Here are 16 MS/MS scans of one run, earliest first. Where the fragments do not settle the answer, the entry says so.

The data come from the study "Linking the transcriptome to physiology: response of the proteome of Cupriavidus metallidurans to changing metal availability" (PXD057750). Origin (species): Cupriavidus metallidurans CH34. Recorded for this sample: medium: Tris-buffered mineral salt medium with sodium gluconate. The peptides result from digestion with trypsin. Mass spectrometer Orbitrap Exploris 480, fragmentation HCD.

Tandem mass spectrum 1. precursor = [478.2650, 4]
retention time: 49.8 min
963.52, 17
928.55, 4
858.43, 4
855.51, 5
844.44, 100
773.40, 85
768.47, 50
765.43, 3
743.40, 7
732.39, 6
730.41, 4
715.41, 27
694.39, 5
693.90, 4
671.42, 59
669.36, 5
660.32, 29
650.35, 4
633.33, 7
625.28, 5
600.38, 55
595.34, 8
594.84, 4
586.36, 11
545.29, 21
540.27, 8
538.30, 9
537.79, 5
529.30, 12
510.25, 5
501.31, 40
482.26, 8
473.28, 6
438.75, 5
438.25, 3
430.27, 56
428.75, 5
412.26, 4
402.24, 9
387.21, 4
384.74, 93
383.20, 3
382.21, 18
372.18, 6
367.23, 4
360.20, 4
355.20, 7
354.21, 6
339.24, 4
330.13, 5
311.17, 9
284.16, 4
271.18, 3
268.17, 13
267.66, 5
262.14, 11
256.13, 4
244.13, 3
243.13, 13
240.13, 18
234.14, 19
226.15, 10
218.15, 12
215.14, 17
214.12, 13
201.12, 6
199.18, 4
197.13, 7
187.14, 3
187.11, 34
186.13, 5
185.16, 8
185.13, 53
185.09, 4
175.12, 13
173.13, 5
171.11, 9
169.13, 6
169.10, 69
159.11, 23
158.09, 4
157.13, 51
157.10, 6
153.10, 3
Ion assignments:
240.13 b_3
244.13 y_2-H2O
262.14 y_2
311.17 b_4
354.21 a_5
382.21 b_5
482.26 y_8++
510.25 y_4
537.79 y_9-NH3++
594.84 y_10++
625.28 y_5
693.90 y_12++
963.52 y_8
Peptide: AAPAAAAPTPKPLKDTFN[Deamidated]K
P(correct): 0.90
Mods: deamidation on N18 | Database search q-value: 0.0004 | Measured neutral mass: 1909.031 Da

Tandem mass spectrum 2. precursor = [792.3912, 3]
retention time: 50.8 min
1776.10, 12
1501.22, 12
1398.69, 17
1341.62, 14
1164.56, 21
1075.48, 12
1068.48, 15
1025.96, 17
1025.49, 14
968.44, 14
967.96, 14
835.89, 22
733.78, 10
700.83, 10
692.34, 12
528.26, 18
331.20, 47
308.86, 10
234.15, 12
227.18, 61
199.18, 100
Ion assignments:
199.18 a_2
227.18 b_2
234.15 y_2
331.20 y_3
835.89 y_18++
967.96 y_20++
1164.56 y_12
1398.69 y_14
Peptide: IIVDTYGGASPHGGGAFSGK[Carbamidomethyl]DPSK
P(correct): 0.35
Measured neutral mass: 2374.152 Da

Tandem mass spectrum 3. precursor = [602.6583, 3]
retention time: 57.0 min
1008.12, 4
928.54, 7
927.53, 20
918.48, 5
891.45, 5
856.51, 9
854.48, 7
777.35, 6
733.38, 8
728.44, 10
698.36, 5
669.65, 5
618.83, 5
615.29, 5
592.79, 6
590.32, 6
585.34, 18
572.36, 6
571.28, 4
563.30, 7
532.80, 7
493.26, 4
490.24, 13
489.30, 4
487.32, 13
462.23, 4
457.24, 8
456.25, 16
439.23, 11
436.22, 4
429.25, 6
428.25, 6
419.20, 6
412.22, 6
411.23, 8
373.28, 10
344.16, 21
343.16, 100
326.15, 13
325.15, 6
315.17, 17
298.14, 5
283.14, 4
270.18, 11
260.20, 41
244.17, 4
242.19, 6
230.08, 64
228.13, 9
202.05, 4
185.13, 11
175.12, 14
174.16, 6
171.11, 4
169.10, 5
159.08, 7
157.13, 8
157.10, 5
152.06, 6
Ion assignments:
157.10 b_2
175.12 y_1
242.19 a_3
270.18 b_3
532.80 y_11++
572.36 y_6
590.32 y_12++
618.83 y_13++
728.44 y_8
733.38 y_16++
856.51 y_9
927.53 y_10
Peptide: GVIAASAGN[Deamidated]HAQGVALAAAR
P(correct): 0.98
Mods: deamidation on N9 | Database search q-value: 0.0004 | Measured neutral mass: 1804.953 Da

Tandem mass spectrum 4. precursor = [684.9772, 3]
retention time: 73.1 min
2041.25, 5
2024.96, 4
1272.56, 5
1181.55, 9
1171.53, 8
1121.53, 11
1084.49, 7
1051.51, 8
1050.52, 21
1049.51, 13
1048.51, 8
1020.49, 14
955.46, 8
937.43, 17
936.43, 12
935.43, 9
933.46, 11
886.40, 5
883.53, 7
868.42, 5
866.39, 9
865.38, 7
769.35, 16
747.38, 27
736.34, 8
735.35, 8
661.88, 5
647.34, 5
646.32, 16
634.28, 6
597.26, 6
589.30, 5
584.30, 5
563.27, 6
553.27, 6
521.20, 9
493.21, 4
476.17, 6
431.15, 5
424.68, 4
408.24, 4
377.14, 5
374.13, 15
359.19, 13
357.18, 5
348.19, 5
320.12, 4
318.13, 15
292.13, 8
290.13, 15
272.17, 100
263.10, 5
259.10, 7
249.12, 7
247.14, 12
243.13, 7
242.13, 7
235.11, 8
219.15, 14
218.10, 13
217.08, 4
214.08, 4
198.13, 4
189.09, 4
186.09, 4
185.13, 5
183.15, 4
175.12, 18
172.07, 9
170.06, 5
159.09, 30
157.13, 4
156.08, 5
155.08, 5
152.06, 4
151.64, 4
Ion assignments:
259.10 b_2
359.19 y_3
374.13 b_3
521.20 b_4
553.27 y_5
634.28 b_5
769.35 y_7
865.38 b_7-NH3
868.42 y_8
937.43 y_9-H2O
955.46 y_9
1084.49 y_10
1171.53 y_11
1272.56 y_12
Peptide: [Carbamidomethyl]-SNDFLFTSESVSEGHPDK
P(correct): 0.70
Measured neutral mass: 2051.910 Da

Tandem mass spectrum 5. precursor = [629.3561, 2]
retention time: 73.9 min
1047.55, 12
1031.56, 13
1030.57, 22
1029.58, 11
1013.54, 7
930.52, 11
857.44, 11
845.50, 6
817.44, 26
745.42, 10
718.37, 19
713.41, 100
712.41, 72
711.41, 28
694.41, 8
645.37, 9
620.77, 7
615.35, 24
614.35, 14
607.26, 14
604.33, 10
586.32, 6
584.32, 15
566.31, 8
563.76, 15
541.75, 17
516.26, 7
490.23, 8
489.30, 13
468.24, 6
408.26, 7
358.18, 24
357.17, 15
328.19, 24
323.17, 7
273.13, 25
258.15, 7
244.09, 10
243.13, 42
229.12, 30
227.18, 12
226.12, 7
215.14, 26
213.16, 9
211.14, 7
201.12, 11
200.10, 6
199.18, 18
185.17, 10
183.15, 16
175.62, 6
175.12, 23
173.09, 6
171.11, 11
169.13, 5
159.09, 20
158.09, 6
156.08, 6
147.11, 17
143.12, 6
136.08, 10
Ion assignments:
147.11 y_1
201.12 a_2
229.12 b_2
328.19 b_3
489.30 y_5
586.32 y_6-H2O
604.33 y_6
718.37 y_7
817.44 y_8
930.52 y_9
Peptide: IDVLVNN[Deamidated]AGITK
P(correct): 0.90
Other candidates: IDVLVN[Deamidated]NAGITK (prob. 0.10)
Positional isomers that this scan does not fully resolve.
Mods: deamidation on N7 | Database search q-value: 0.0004 | Measured neutral mass: 1256.698 Da

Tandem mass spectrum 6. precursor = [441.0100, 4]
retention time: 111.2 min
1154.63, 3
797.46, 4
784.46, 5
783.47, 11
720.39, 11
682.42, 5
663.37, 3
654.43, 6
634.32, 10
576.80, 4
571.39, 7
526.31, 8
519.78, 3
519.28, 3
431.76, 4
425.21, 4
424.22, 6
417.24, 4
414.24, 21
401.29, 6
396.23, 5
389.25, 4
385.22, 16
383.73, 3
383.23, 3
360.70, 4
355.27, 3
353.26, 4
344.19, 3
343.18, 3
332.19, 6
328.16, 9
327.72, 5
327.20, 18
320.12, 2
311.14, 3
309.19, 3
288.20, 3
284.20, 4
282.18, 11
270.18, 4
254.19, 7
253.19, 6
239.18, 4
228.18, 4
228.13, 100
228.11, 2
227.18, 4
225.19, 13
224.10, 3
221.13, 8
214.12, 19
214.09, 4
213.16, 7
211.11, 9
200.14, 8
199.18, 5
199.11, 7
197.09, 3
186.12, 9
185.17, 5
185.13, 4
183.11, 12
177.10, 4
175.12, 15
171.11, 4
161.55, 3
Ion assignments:
175.12 y_1
185.17 a_2
186.12 y_3-H2O++
213.16 b_2
332.19 y_5++
360.70 y_6++
389.25 y_3
417.24 y_7++
519.28 y_9++
526.31 y_4
576.80 y_10++
663.37 y_5
720.39 y_6
Peptide: VLILGIN[Deamidated]GFIGHHLTR
P(correct): 0.90
Mods: deamidation on N7 | Measured neutral mass: 1760.011 Da

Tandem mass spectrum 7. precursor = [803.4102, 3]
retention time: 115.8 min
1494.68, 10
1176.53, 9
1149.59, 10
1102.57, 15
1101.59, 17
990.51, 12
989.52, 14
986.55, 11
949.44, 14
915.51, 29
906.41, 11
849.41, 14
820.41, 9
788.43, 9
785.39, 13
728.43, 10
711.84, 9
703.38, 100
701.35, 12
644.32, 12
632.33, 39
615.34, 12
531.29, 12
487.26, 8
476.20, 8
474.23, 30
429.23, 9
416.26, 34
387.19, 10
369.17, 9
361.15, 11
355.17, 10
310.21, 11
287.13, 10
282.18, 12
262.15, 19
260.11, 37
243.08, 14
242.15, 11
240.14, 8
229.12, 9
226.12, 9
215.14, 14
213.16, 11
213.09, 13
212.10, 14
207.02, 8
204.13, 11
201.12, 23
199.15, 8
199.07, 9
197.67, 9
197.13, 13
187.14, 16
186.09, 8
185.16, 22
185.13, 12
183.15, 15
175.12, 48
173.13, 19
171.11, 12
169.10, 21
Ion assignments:
171.11 int. VA
175.12 y_1
185.13 int. AL
185.16 int. LV-CO
187.14 int. TL-CO
197.13 int. TL-H2O
213.16 int. LV
215.14 int. TL
242.15 int. VAA
243.08 b_2-NH3
260.11 b_2
361.15 b_3
387.19 int. TLDG
416.26 y_4
474.23 b_4
531.29 y_5
632.33 y_6
703.38 y_7
711.84 b_13++
915.51 y_9
986.55 y_10
1101.59 y_11
1176.53 b_11-H2O
Peptide: MQTLDGFKN[Deamidated]GTIDALVATDVAAR
P(correct): 0.90
Mods: deamidation on N9 | Measured neutral mass: 2407.209 Da

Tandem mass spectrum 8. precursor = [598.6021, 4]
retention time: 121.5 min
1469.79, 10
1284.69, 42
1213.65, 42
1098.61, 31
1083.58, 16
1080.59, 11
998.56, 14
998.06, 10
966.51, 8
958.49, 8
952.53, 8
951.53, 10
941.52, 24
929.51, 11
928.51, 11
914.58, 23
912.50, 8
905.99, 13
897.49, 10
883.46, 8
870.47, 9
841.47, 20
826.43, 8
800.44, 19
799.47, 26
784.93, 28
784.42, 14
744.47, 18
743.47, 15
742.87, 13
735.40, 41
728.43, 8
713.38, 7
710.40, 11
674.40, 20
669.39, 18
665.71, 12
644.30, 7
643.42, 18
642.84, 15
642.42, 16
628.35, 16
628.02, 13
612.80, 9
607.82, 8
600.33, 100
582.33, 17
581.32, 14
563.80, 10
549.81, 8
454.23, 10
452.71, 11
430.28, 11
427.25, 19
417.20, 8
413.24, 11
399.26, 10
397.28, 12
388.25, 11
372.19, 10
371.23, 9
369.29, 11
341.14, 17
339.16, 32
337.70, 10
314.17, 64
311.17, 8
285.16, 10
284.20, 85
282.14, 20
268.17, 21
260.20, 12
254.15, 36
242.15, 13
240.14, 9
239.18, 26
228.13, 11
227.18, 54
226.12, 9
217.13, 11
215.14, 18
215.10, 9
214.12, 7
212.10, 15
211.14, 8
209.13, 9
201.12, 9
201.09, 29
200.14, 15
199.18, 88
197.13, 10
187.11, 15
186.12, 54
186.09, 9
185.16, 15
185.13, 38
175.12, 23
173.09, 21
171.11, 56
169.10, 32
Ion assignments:
171.11 b_2
260.20 y_2
284.20 b_3
285.16 int. NGL
314.17 int. LAE
341.14 int. PDQ
369.29 a_4
371.23 y_3-NH3
372.19 int. K[Carboxymethyl]AN
388.25 y_3
397.28 b_4
399.26 int. IVK[Carboxymethyl]
413.24 int. AEIV
427.25 int. ILAE
454.23 int. PDQI
549.81 y_10++
582.33 y_5-H2O
600.33 y_5
628.02 y_17+++
628.35 y_17+++ M+1
665.71 y_18+++
728.43 y_6
735.40 y_13++
784.93 y_14++
799.47 y_7
841.47 y_15++
897.49 y_16-NH3++
905.99 y_16++
928.51 y_8
941.52 y_17++
998.06 y_18++
998.56 y_18++ M+1
1080.59 y_10-H2O
1098.61 y_10
1469.79 y_13
Peptide: LGLILAEIVK[Carboxymethyl]ANGLEAKPDQIK
P(correct): 0.70
Measured neutral mass: 2390.379 Da

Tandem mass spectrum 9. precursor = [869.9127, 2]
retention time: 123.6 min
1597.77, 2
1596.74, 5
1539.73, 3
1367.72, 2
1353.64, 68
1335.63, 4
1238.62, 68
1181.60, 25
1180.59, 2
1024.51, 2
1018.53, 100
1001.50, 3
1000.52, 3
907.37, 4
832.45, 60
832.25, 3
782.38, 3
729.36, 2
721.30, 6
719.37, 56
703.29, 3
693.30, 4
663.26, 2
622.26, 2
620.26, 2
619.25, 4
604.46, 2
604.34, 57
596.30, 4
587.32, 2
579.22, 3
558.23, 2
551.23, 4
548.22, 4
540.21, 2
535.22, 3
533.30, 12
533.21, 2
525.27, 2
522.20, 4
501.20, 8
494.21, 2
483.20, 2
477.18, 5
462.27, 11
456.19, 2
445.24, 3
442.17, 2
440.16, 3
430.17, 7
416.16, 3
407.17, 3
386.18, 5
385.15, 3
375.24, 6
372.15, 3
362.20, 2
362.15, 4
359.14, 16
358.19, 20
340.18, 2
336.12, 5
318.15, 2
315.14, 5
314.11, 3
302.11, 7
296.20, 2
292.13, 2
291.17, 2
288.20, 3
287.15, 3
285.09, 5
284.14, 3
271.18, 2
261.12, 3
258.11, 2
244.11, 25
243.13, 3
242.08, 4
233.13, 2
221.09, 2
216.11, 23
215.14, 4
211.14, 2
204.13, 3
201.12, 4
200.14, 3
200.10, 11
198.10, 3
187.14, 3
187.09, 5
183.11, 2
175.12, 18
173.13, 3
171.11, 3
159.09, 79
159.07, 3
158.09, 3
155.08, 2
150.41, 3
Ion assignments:
158.09 y_1-NH3
159.07 int. AS
159.09 imm. W
173.13 int. SL-CO
175.12 y_1
183.11 int. SL-H2O
200.10 b_3
201.12 int. SL
216.11 int. GW-CO
221.09 int. GY
244.11 int. GW
258.11 int. DAA
271.18 y_2-NH3
288.20 y_2
302.11 int. WN[Deamidated]
336.12 int. N[Deamidated]GY
358.19 a_4
359.14 int. GWN[Deamidated]
375.24 y_3
386.18 b_4
407.17 int. GYW
416.16 int. GWN[Deamidated]G
430.17 int. AGWN[Deamidated]
445.24 y_4-NH3
462.27 y_4
483.20 b_5-H2O
501.20 b_5
522.20 int. WN[Deamidated]GY
533.30 y_5
540.21 b_6-H2O
558.23 b_6
587.32 y_6-NH3
604.34 y_6
703.29 b_7-H2O
719.37 y_7
721.30 b_7
832.45 y_8
907.37 b_8
1000.52 y_9-H2O
1001.50 y_9-NH3
1018.53 y_9
1181.60 y_10
1238.62 y_11
1335.63 y_12-H2O
1353.64 y_12
1539.73 y_13
1596.74 y_14
Peptide: AAGWN[Deamidated]GYWIDAASSLR
P(correct): 0.99
Mods: deamidation on N5 | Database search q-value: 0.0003 | Measured neutral mass: 1737.811 Da

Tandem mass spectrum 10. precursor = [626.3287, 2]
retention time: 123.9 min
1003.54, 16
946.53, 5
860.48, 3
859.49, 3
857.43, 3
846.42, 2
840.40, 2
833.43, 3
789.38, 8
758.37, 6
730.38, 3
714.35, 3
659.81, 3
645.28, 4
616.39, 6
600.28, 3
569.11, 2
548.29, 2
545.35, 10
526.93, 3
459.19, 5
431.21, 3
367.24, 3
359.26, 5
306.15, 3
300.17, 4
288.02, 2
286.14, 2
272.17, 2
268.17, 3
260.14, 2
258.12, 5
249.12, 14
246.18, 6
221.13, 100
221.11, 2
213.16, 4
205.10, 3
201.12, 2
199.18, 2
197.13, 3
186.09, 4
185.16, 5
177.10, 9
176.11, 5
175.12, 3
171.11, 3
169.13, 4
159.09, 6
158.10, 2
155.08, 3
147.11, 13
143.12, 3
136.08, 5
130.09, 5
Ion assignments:
130.09 y_1-NH3
147.11 y_1
159.09 imm. W
177.10 int. FG-CO
185.16 int. LV-CO
205.10 int. FG
213.16 int. LV
221.13 a_2
246.18 y_2
249.12 b_2
258.12 int. WA
300.17 int. WL
306.15 b_3
359.26 y_3
545.35 y_4
616.39 y_5
859.49 y_7
946.53 y_8
1003.54 y_9
Peptide: TFGSGWAWLVK
P(correct): 0.99
Mods: none | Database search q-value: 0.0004 | Measured neutral mass: 1250.643 Da | Termini: one end was not made by the enzyme

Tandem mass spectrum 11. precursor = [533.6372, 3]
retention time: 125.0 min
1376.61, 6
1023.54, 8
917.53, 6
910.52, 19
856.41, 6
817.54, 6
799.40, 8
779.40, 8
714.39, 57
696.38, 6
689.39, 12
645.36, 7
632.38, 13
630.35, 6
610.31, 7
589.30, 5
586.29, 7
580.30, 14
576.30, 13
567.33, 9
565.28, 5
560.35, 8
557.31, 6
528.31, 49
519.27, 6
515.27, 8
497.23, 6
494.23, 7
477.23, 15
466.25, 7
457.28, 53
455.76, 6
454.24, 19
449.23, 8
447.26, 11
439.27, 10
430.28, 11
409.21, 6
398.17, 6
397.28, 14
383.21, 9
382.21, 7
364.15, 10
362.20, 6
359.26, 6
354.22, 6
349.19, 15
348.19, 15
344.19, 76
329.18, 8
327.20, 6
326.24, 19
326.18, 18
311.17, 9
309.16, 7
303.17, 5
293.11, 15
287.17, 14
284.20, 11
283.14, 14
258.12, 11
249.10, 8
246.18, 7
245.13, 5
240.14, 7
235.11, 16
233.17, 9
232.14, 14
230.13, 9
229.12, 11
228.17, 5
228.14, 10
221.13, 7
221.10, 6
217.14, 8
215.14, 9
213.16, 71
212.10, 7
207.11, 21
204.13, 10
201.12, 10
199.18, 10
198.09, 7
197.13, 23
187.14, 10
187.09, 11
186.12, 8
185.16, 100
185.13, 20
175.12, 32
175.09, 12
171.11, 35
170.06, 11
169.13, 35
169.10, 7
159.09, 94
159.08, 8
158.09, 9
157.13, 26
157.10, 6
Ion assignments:
157.13 int. LA-CO
159.09 imm. W
169.13 int. PV-CO
171.11 int. IG
185.13 int. LA
185.16 a_2
186.12 y_2-H2O
197.13 int. PV
198.09 int. GT[Dehydrated]G
204.13 y_2
207.11 int. AY-CO
213.16 b_2
230.13 int. WA-CO
235.11 int. AY
258.12 int. WA
284.20 int. VLA
287.17 y_3
293.11 int. YE
311.17 int. IGT[Dehydrated]G
326.18 y_4-H2O
326.24 b_3
344.19 y_4
348.19 int. LAY
349.19 y_7-NH3++
364.15 int. AYE
383.21 int. PVW
397.28 b_4
439.27 y_5-H2O
447.26 int. VLAY
454.24 int. PVWA
455.76 y_9++
457.28 y_5
477.23 int. LAYE
528.31 y_6
560.35 b_5
567.33 int. PVWAI
689.39 b_6
696.38 y_7-H2O
714.39 y_7
910.52 y_9
Peptide: IVLAYEPVWAIGT[Dehydrated]GK
P(correct): 0.90
Mods: dehydration on T13 | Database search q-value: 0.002 | Measured neutral mass: 1597.890 Da

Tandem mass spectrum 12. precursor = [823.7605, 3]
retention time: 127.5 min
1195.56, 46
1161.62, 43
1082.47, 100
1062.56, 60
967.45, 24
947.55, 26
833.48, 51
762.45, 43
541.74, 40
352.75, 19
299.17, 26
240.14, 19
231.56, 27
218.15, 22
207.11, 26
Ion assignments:
207.11 a_2
218.15 y_2
541.74 b_10++
762.45 y_7
833.48 y_8
967.45 b_9
1062.56 y_10
1082.47 b_10
1161.62 y_11
1195.56 b_11
Peptide: YAEKDFGGVDILVNN[Deamidated]AGIQFVAK
P(correct): 0.60
Other candidates: YAEKDFGGVDILVN[Deamidated]NAGIQFVAK (prob. 0.30)
Measured neutral mass: 2468.260 Da

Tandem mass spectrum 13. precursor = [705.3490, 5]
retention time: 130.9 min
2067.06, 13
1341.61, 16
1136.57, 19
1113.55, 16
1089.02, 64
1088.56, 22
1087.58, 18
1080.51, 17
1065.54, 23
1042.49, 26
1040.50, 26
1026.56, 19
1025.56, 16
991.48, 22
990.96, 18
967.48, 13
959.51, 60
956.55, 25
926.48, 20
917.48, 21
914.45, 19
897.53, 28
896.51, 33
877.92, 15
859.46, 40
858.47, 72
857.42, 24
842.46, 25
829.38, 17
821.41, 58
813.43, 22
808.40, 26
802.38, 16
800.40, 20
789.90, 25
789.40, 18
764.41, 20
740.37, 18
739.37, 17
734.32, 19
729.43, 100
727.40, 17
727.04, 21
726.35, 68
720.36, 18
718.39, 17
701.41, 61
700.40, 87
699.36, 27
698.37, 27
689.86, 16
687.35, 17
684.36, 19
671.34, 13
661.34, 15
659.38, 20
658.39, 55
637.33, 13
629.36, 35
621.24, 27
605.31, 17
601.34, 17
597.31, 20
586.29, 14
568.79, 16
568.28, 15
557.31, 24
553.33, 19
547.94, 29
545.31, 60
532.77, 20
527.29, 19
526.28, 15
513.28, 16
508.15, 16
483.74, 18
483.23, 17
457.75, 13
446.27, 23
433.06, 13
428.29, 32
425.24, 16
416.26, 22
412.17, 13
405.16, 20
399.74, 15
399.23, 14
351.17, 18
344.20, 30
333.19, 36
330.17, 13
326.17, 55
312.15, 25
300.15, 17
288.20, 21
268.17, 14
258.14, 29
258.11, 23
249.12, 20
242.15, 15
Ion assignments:
333.19 y_3
446.27 y_4
508.15 b_4
557.31 y_5-H2O
621.24 b_5
726.35 y_20+++
734.32 b_6
800.40 y_7
808.40 y_15++
829.38 b_7-H2O
857.42 y_8
990.96 y_18++
1040.50 y_19++
1042.49 y_10
1080.51 y_20-NH3++
1089.02 y_20++
1113.55 y_11
1136.57 y_21-H2O++
1341.61 y_13
Peptide: SEMC[Carbamidomethyl]LILESLGIPVEVHHHEVAGQGQN[Ammonia-loss]EIGTR
P(correct): 0.25
Other candidates: SEMC[Carbamidomethyl]LILESLGIPVEVHHHEVAGQGQ[Ammonia-loss]NEIGTR (prob. 0.15)
Positional isomers that this scan does not fully resolve.
Measured neutral mass: 3521.709 Da

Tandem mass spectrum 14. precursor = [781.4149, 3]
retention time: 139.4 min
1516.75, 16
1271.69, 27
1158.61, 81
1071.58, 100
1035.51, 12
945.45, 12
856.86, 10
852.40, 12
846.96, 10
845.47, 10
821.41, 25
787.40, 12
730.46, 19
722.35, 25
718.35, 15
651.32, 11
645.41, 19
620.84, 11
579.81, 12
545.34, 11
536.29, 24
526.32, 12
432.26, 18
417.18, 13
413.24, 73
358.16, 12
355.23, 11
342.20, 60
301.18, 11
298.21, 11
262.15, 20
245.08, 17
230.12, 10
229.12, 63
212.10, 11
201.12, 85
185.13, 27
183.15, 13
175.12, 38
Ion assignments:
175.12 y_1
185.13 int. IA
201.12 a_2
229.12 b_2
245.08 int. DE
262.15 y_2
298.21 int. IIA
342.20 b_3
355.23 int. AILG
358.16 int. DEL
413.24 b_4
417.18 int. LGMD
432.26 y_4
526.32 b_5
536.29 y_9++
545.34 y_5
579.81 y_10++
730.46 y_6
845.47 y_7
852.40 y_15++
1071.58 y_9
1158.61 y_10
1271.69 y_11
Peptide: DIIAILGMDELSPEDK[Carbamidomethyl]LAVSR
P(correct): 0.90
Mods: carbamidomethylation on K16 | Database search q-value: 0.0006 | Measured neutral mass: 2341.223 Da

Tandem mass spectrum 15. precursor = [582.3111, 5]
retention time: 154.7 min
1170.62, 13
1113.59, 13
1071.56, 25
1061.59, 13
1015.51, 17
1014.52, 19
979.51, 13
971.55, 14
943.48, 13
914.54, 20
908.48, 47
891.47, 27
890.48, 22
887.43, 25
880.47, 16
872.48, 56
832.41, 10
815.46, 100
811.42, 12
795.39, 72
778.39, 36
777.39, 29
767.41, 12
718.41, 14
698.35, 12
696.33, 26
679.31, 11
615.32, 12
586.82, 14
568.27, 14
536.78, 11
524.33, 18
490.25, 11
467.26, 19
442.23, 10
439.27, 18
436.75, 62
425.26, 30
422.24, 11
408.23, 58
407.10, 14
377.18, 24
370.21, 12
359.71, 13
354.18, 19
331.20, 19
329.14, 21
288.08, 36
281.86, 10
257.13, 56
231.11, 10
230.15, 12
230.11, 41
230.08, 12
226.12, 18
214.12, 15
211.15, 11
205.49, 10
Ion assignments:
288.08 b_3
331.20 y_5++
359.71 y_6++
377.18 int. FTQ
408.23 y_7++
425.26 y_3
524.33 y_4
586.82 y_10-NH3++
718.41 y_6
795.39 b_22+++
811.42 y_14-NH3++
815.46 y_7
887.43 b_8
914.54 y_8
1061.59 y_9
1071.56 b_10
1170.62 b_11
Peptide: DGDFGK[Carbamidomethyl]PIIAVVNSFTQFVPGHVHLR
P(correct): 0.35
Measured neutral mass: 2906.519 Da

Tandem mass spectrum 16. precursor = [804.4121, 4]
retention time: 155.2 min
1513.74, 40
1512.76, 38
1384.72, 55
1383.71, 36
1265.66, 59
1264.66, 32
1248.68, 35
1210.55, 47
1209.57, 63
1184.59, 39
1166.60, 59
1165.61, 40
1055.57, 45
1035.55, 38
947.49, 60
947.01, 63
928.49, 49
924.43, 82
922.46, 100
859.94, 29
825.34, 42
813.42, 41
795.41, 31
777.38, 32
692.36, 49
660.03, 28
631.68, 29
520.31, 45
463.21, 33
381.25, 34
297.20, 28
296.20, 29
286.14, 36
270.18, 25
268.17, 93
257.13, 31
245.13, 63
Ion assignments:
268.17 int. IPG
381.25 int. IPGL
631.68 y_19+++
692.36 y_14++
795.41 b_15++
813.42 y_16++
825.34 b_7
924.43 b_8
947.01 y_19++
1055.57 y_10
1166.60 y_11-H2O
1209.57 b_11
1383.71 y_14
1384.72 y_14 M+1
1512.76 y_15
Peptide: VD[Dehydrated]HEQSFVVADIPGLIEGAAEGAGLGHQFLR
P(correct): 0.15
Other candidates: VDHEQS[Dehydrated]FVVADIPGLIEGAAEGAGLGHQFLR (prob. 0.15); VDHE[Dehydrated]QSFVVADIPGLIEGAAEGAGLGHQFLR (prob. 0.10)
Positional isomers that this scan does not fully resolve.
Measured neutral mass: 3213.619 Da